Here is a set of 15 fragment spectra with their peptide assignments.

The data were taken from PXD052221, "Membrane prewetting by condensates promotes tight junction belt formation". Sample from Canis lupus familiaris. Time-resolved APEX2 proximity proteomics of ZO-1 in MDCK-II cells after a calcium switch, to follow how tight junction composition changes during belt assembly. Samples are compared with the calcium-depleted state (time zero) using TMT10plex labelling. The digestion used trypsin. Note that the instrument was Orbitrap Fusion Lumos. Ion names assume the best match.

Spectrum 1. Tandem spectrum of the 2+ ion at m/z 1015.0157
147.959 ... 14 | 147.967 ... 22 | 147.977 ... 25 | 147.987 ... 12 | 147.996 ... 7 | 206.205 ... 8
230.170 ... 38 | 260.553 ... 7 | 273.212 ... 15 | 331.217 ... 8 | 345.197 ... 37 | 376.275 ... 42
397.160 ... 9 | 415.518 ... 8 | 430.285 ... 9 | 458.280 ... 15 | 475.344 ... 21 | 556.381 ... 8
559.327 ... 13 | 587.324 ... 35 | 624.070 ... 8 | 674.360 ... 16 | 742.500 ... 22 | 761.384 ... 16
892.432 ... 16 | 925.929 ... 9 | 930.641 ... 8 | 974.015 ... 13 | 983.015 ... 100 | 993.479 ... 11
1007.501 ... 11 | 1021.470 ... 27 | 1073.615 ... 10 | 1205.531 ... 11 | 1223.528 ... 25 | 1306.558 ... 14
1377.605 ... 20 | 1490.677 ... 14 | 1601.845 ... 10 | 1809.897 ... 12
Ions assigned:
* 376.28 = y1
* 475.34 = y2
* 345.20 = b1
* 458.28 = b2
* 587.32 = b3
* 674.36 = b4
* 761.38 = b5
* 892.43 = b6
* 1021.47 = b7
* 1223.53 = b9
* 742.50 = y5-CH4SO
* 1306.56 = b10-CH4SO
* 1377.61 = b11-CH4SO
* 430.29 = a2
* 559.33 = a3
* 993.48 = a7
* 983.02 = precursor-CH4SO++
* 230.17 = tag ion
Peptide: [+229.1629]-DIESSMESDM[+15.9949]ALVK[+229.1629]
Reliability: 99%
Competing matches: n/a
Modified residues: a TMT 6/10/11-plex tag on the N-terminus, oxidation on M10 and a TMT 6/10/11-plex tag on K14; Precursor mass error: +0.4 ppm; Protein: Microtubule-associated protein (MAP4, A0A8C0P3H4); Organism: Canis lupus; Measured neutral mass: 2028.017 Da

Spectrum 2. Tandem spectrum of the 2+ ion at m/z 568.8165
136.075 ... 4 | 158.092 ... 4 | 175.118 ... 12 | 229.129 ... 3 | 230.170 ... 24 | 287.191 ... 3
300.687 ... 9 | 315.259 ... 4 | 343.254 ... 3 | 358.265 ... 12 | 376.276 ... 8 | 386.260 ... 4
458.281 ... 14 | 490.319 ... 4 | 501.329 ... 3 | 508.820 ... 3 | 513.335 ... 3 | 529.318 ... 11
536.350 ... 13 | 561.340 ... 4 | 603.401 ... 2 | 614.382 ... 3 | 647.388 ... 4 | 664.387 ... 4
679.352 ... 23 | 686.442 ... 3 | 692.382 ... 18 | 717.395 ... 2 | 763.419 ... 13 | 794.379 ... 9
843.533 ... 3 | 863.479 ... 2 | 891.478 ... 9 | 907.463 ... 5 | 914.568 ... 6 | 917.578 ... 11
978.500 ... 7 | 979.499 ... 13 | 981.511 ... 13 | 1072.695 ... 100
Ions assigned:
* 175.12 = y1
* 679.35 = y6
* 794.38 = y7
* 343.25 = b1
* 458.28 = b2
* 529.32 = b3
* 692.38 = b4
* 763.42 = b5
* 891.48 = b6
* 158.09 = y1-NH3
* 229.13 = y2-NH3
* 315.26 = a1
* 664.39 = a4
* 863.48 = a6
* 136.08 = imm Y
* 230.17 = tag ion
Peptide: [+229.1629]-LDAYAQAR
Reliability: 99%
Competing matches: n/a
Modified residues: a TMT 6/10/11-plex tag on the N-terminus; Precursor mass error: -0.4 ppm; Protein: Farnesyl pyrophosphate synthase (FDPS, A0A8C0PL88); Organism: Canis lupus; Measured neutral mass: 1135.618 Da

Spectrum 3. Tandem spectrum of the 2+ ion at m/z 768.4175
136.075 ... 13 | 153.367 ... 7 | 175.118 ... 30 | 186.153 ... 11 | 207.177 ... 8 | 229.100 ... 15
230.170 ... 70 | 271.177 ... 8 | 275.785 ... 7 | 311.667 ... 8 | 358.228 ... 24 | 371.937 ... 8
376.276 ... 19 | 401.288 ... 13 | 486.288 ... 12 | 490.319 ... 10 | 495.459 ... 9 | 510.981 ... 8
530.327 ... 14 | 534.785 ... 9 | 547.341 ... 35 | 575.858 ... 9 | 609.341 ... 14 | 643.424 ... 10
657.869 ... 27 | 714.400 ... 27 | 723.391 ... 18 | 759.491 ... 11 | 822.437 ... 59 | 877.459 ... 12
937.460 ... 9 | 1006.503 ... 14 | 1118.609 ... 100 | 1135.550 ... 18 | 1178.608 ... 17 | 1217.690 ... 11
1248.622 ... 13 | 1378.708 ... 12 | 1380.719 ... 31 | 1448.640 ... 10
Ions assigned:
* 175.12 = y1
* 401.29 = y3
* 530.33 = y4
* 822.44 = y6
* 937.46 = y7
* 1178.61 = y9
* 358.23 = b1
* 486.29 = b2
* 714.40 = b4
* 877.46 = b5
* 1006.50 = b6
* 1135.55 = b7
* 1248.62 = b8
* 271.18 = y2-NH3
* 136.08 = imm Y
* 230.17 = tag ion
Peptide: [+229.1629]-QQLDYEELLR
Reliability: 99%
Competing matches: n/a
Modified residues: a TMT 6/10/11-plex tag on the N-terminus; Precursor mass error: +0.7 ppm; Measured neutral mass: 1534.820 Da

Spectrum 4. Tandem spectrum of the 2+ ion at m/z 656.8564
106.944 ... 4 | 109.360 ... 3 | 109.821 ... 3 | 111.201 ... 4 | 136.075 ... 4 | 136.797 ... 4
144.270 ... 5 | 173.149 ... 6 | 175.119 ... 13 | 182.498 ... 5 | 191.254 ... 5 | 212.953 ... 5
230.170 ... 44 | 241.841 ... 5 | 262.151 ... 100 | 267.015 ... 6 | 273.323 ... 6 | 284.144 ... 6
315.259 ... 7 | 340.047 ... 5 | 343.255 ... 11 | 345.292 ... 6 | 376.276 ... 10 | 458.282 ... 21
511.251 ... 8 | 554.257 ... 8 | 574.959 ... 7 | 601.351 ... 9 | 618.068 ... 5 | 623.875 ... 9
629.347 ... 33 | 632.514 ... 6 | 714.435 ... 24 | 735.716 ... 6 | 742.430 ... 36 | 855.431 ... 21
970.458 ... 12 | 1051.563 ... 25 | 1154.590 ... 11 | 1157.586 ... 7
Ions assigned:
* 175.12 = y1
* 262.15 = y2
* 855.43 = y8
* 970.46 = y9
* 343.26 = b1
* 458.28 = b2
* 629.35 = b4
* 742.43 = b5
* 1051.56 = b8
* 554.26 = y5-NH3
* 315.26 = a1
* 601.35 = a4
* 714.44 = a5
* 230.17 = tag ion
Peptide: [+229.1629]-LDGNLPPDSR
Reliability: 99%
Competing matches: n/a
Modified residues: a TMT 6/10/11-plex tag on the N-terminus; Precursor mass error: -0.2 ppm; Measured neutral mass: 1311.698 Da

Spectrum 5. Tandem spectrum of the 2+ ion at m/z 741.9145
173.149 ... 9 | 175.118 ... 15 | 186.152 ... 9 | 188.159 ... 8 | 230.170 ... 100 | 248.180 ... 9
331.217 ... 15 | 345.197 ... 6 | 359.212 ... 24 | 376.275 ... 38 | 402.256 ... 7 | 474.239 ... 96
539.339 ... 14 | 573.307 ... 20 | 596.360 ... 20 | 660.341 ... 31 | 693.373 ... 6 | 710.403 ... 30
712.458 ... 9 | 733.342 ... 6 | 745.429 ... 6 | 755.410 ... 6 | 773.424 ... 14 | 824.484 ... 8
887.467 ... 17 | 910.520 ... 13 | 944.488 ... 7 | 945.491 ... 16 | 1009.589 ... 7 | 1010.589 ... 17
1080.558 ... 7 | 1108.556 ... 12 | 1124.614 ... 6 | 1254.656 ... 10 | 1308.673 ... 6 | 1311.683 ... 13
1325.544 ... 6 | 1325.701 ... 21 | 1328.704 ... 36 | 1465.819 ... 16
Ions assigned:
* 376.28 = y1
* 539.34 = y2
* 596.36 = y3
* 710.40 = y4
* 910.52 = y6
* 1009.59 = y7
* 1124.61 = y8
* 359.21 = b1
* 474.24 = b2
* 573.31 = b3
* 660.34 = b4
* 773.42 = b5
* 887.47 = b6
* 944.49 = b7
* 693.37 = y4-NH3
* 755.41 = b5-H2O
* 331.22 = a1
* 745.43 = a5
* 230.17 = tag ion
Peptide: [+229.1629]-EDVSLNGYK[+229.1629]
Reliability: 99%
Competing matches: n/a
Modified residues: a TMT 6/10/11-plex tag on the N-terminus and a TMT 6/10/11-plex tag on K9; Precursor mass error: +0.9 ppm; Measured neutral mass: 1481.814 Da

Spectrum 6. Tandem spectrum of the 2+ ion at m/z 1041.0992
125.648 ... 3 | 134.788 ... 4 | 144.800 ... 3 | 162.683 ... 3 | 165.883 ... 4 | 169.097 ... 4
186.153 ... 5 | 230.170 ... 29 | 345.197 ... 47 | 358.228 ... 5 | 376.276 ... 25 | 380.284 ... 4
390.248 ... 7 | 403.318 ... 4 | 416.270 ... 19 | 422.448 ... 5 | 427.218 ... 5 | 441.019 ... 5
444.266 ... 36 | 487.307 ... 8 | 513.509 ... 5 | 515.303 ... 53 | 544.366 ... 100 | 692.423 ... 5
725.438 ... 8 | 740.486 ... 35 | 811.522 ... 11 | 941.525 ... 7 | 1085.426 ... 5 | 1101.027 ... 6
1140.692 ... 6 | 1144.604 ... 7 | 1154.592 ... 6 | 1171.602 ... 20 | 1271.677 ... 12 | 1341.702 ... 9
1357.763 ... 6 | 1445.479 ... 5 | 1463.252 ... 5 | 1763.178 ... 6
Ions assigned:
* 376.28 = y1
* 544.37 = y3
* 740.49 = y5
* 811.52 = y6
* 1140.69 = y9
* 345.20 = b1
* 444.27 = b2
* 515.30 = b3
* 725.44 = b5
* 1171.60 = b9
* 1341.70 = b11
* 416.27 = a2
* 487.31 = a3
* 169.10 = internal AP
* 427.22 = internal PLSE
* 230.17 = tag ion
Peptide: [+229.1629]-DVAPLSETEVAPVPAK[+229.1629]
Reliability: 99%
Competing matches: n/a
Modified residues: a TMT 6/10/11-plex tag on the N-terminus and a TMT 6/10/11-plex tag on K16; Precursor mass error: +0.8 ppm; Protein: Microtubule-associated protein (MAP4, A0A8C0P3H4); Organism: Canis lupus; Measured neutral mass: 2080.184 Da

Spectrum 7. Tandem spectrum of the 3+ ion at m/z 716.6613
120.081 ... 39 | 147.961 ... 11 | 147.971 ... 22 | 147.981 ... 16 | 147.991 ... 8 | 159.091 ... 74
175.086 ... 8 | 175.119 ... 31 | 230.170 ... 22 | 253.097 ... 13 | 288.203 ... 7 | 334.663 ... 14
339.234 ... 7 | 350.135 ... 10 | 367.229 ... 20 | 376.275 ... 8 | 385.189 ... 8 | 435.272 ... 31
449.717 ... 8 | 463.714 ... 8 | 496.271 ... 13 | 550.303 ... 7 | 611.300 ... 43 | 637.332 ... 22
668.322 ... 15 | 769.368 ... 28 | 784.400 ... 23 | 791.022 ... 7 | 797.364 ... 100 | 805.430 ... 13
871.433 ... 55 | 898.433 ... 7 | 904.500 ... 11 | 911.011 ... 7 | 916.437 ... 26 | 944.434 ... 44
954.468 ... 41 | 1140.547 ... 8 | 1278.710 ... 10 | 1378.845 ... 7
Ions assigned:
* 175.12 = y1
* 288.20 = y2
* 435.27 = y3
* 550.30 = y4
* 637.33 = y5
* 784.40 = y6
* 871.43 = y7
* 367.23 = b1
* 496.27 = b2
* 611.30 = b3
* 668.32 = b4
* 334.66 = b4++
* 797.36 = b5
* 944.43 = b6
* 954.47 = y8-CH4SO
* 1140.55 = y9-CH4SO
* 463.71 = b6-H2O++
* 339.23 = a1
* 769.37 = a5
* 916.44 = a6
* 350.14 = internal FSD
* 120.08 = imm F
* 159.09 = imm W
* 230.17 = tag ion
Peptide: [+229.1629]-HEDGEFWM[+15.9949]SFSDFLR
Reliability: 99%
Competing matches: n/a
Modified residues: a TMT 6/10/11-plex tag on the N-terminus and oxidation on M8; Precursor mass error: -0.0 ppm; Protein: Calpain-2 catalytic subunit (CAPN2, A0A8C0SUD0); Organism: Canis lupus; Measured neutral mass: 2146.962 Da

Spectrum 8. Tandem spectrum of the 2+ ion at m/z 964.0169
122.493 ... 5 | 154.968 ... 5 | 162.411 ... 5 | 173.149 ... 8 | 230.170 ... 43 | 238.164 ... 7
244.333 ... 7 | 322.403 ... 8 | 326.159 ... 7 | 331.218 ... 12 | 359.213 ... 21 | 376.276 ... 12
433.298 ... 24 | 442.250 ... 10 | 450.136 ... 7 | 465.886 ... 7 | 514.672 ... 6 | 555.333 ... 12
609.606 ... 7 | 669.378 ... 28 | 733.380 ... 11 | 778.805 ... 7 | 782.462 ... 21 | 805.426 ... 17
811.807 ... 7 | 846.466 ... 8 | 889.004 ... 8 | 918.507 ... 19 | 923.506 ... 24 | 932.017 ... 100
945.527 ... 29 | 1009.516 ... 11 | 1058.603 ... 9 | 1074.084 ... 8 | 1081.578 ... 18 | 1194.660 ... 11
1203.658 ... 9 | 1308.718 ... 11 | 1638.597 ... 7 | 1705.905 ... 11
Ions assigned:
* 376.28 = y1
* 433.30 = y2
* 805.43 = y5
* 918.51 = y6
* 1081.58 = y7
* 1194.66 = y8
* 1308.72 = y9
* 359.21 = b1
* 733.38 = b4
* 846.47 = b5
* 1009.52 = b6
* 442.25 = b2-CH4SO
* 555.33 = b3-CH4SO
* 669.38 = b4-CH4SO
* 782.46 = b5-CH4SO
* 945.53 = b6-CH4SO
* 1058.60 = b7-CH4SO
* 331.22 = a1
* 932.02 = precursor-CH4SO++
* 230.17 = tag ion
Peptide: [+229.1629]-EM[+15.9949]LNLYIENEGK[+229.1629]
Reliability: 99%
Competing matches: n/a
Modified residues: a TMT 6/10/11-plex tag on the N-terminus, oxidation on M2 and a TMT 6/10/11-plex tag on K12; Precursor mass error: +1.0 ppm; Protein: Heat shock 70 kDa protein 4 (HSPA4, Q2TFN9); Organism: Canis lupus; Measured neutral mass: 1926.019 Da

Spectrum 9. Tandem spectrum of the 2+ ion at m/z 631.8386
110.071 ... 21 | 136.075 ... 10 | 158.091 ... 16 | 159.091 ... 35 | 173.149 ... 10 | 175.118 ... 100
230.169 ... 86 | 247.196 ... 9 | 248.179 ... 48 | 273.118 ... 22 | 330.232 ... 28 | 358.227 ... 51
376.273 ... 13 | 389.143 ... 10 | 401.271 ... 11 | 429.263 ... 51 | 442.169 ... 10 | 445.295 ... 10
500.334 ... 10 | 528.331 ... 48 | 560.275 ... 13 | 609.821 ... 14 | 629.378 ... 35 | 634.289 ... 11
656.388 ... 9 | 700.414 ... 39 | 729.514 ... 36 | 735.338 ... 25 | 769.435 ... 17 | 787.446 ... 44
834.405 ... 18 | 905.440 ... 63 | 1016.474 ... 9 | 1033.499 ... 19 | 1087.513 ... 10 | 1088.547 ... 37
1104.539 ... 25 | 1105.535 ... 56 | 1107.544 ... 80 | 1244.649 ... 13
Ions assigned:
* 175.12 = y1
* 634.29 = y5
* 735.34 = y6
* 834.41 = y7
* 905.44 = y8
* 358.23 = b1
* 429.26 = b2
* 528.33 = b3
* 629.38 = b4
* 700.41 = b5
* 787.45 = b6
* 1088.55 = b8
* 158.09 = y1-NH3
* 273.12 = y2-NH3
* 769.44 = b6-H2O
* 330.23 = a1
* 401.27 = a2
* 500.33 = a3
* 389.14 = internal SWD
* 159.09 = imm W
* 230.17 = tag ion
Peptide: [+229.1629]-QAVTASWDR
Reliability: 99%
Competing matches: n/a
Modified residues: a TMT 6/10/11-plex tag on the N-terminus; Precursor mass error: +0.7 ppm; Measured neutral mass: 1261.663 Da

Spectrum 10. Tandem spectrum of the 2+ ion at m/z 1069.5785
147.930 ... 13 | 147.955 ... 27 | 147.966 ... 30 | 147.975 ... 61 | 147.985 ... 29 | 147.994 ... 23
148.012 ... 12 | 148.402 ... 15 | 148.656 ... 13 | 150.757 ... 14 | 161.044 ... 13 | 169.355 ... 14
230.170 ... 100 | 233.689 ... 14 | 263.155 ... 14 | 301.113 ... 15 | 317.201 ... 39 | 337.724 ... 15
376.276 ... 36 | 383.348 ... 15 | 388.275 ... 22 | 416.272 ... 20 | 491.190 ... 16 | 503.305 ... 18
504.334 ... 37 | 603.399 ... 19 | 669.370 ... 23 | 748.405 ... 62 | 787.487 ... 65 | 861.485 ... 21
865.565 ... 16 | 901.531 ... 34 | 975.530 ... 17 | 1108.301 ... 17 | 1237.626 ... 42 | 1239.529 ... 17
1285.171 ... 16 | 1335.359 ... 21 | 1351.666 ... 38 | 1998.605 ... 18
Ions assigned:
* 376.28 = y1
* 504.33 = y2
* 603.40 = y3
* 787.49 = y5
* 901.53 = y6
* 317.20 = b1
* 416.27 = b2
* 503.31 = b3
* 748.41 = b6
* 861.49 = b7
* 975.53 = b8
* 1237.63 = b10
* 1351.67 = b11
* 388.28 = a2
* 491.19 = internal NFDN
* 230.17 = tag ion
Peptide: [+229.1629]-SVSSTGINFDNPSVQK[+229.1629]
Reliability: 99%
Competing matches: n/a
Modified residues: a TMT 6/10/11-plex tag on the N-terminus and a TMT 6/10/11-plex tag on K16; Precursor mass error: +0.2 ppm; Protein: Nuclear receptor coactivator 5 (NCOA5, A0A8C0RNQ9); Organism: Canis lupus; Measured neutral mass: 2137.142 Da

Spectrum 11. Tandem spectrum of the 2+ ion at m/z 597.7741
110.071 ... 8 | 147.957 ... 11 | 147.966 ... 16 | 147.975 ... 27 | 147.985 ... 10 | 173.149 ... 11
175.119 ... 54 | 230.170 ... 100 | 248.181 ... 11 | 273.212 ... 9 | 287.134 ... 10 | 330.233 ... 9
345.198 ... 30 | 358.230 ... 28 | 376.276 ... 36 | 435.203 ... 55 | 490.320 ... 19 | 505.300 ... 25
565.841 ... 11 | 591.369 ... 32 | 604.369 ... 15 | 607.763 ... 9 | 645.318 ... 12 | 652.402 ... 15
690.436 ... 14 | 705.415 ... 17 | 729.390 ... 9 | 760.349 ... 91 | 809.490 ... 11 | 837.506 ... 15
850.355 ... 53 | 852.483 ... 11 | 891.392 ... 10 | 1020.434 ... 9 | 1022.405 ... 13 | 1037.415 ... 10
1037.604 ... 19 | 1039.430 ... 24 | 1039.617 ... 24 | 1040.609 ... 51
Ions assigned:
* 175.12 = y1
* 435.20 = y3
* 850.36 = y6
* 345.20 = b1
* 645.32 = b3
* 760.35 = b4
* 891.39 = b5
* 1020.43 = b6
* 287.13 = y2-NH3
* 230.17 = tag ion
Peptide: [+229.1629]-DWNDMER
Reliability: 95%
Competing matches: n/a
Modified residues: a TMT 6/10/11-plex tag on the N-terminus; Precursor mass error: -0.1 ppm; Measured neutral mass: 1193.534 Da

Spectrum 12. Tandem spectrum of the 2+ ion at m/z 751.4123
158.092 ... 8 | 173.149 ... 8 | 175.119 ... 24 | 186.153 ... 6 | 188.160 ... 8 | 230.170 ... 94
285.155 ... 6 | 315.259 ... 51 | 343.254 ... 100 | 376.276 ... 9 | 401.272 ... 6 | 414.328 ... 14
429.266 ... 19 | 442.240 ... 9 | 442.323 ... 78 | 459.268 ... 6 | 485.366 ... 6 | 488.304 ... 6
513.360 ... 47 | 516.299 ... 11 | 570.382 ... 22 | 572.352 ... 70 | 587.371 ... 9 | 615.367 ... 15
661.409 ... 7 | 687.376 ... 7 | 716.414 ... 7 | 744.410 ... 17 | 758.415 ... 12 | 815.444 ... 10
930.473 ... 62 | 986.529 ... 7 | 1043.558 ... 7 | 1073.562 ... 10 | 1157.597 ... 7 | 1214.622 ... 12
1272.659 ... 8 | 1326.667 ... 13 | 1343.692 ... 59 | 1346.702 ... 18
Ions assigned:
* 175.12 = y1
* 744.41 = y6
* 930.47 = y8
* 1043.56 = y9
* 459.27 = b2
* 572.35 = b3
* 758.42 = b5
* 1214.62 = b9
* 158.09 = y1-NH3
* 230.17 = tag ion
Peptide: [+229.1629]-TQLEGAQEQLR
Reliability: 95%
Competing matches: n/a
Modified residues: a TMT 6/10/11-plex tag on the N-terminus; Precursor mass error: +0.1 ppm; Measured neutral mass: 1500.810 Da

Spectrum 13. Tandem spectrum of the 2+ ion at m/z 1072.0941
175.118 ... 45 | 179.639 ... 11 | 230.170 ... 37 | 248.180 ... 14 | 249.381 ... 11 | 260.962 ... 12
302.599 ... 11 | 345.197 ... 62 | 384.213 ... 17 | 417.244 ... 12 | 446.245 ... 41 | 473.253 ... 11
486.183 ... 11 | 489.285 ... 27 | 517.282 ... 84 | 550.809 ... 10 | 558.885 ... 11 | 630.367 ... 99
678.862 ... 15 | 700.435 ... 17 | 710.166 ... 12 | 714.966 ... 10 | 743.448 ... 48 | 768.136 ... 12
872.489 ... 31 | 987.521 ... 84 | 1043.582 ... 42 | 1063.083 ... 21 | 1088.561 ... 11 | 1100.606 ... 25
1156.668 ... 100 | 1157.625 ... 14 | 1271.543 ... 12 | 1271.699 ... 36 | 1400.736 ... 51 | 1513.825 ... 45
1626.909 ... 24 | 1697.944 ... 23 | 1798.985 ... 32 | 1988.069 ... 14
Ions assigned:
* 175.12 = y1
* 417.24 = y3
* 700.44 = y6
* 1043.58 = y10
* 1156.67 = y11
* 1271.70 = y12
* 1400.74 = y13
* 1513.83 = y14
* 1626.91 = y15
* 1697.94 = y16
* 1798.99 = y17
* 345.20 = b1
* 446.25 = b2
* 517.28 = b3
* 630.37 = b4
* 743.45 = b5
* 872.49 = b6
* 987.52 = b7
* 1100.61 = b8
* 1157.63 = b9
* 489.29 = a3
* 1063.08 = precursor-H2O++
* 230.17 = tag ion
Peptide: [+229.1629]-DTALLEDLGQASGLLLER
Reliability: 99%
Competing matches: n/a
Modified residues: a TMT 6/10/11-plex tag on the N-terminus; Precursor mass error: +0.1 ppm; Protein: Methyltransferase-like 26 (METTL26, A0A8P0NKP5); Organism: Canis lupus; Measured neutral mass: 2142.174 Da

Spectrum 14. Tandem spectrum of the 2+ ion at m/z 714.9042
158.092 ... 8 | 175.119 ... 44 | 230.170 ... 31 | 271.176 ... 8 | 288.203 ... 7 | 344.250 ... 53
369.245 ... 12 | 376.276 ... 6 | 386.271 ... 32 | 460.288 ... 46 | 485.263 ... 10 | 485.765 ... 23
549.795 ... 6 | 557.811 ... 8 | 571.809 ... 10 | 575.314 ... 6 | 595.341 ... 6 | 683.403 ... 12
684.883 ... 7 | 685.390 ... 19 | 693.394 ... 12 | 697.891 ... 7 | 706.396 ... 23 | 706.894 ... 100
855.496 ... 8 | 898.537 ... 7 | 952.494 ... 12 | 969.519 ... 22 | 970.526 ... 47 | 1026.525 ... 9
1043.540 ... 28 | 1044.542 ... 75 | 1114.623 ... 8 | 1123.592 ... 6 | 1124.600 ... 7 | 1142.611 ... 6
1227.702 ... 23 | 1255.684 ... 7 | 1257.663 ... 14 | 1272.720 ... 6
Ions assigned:
* 175.12 = y1
* 288.20 = y2
* 460.29 = y4
* 575.31 = y5
* 1043.54 = y9
* 386.27 = b1
* 969.52 = b6
* 485.26 = b6++
* 158.09 = y1-NH3
* 271.18 = y2-NH3
* 595.34 = b3-NH3
* 952.49 = b6-NH3
* 1123.59 = b8-H2O
* 706.40 = precursor-NH3++
* 230.17 = tag ion
* 1124.60 = b8-H2O M+1
Peptide: [+229.1629]-RPELEDATLR
Reliability: 99%
Competing matches: n/a
Modified residues: a TMT 6/10/11-plex tag on the N-terminus; Precursor mass error: +0.2 ppm; Protein: Plectin (PLEC, A0A8I3N0L9); Organism: Canis lupus; Measured neutral mass: 1427.794 Da

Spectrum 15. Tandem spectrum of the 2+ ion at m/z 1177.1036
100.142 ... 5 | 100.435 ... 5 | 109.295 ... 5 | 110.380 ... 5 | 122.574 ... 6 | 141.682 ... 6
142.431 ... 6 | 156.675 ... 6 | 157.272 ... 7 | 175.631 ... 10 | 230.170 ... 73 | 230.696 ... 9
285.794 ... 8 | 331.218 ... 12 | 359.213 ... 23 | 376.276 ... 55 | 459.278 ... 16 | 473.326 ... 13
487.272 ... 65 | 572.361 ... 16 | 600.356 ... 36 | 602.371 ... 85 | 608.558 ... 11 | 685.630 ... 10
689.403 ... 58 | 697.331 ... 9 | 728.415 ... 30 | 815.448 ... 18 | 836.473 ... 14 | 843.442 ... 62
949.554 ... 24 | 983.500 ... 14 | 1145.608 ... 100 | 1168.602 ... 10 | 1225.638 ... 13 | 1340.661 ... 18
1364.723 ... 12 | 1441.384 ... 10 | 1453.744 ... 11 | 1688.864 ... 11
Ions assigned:
* 376.28 = y1
* 602.37 = y3
* 689.40 = y4
* 836.47 = y5
* 949.55 = y6
* 359.21 = b1
* 487.27 = b2
* 600.36 = b3
* 728.42 = b4
* 843.44 = b5
* 983.50 = b7-CH4SO
* 1340.66 = b10-CH4SO
* 1453.74 = b11-CH4SO
* 331.22 = a1
* 459.28 = a2
* 572.36 = a3
* 815.45 = a5
* 230.17 = tag ion
Peptide: [+229.1629]-EQLQDM[+15.9949]GLEDLFSPEK[+229.1629]
Reliability: 99%
Competing matches: n/a
Modified residues: a TMT 6/10/11-plex tag on the N-terminus, oxidation on M6 and a TMT 6/10/11-plex tag on K16; Precursor mass error: +0.1 ppm; Protein: Antithrombin-III (SERPINC1, P41361); Organism: Bos taurus; Measured neutral mass: 2352.193 Da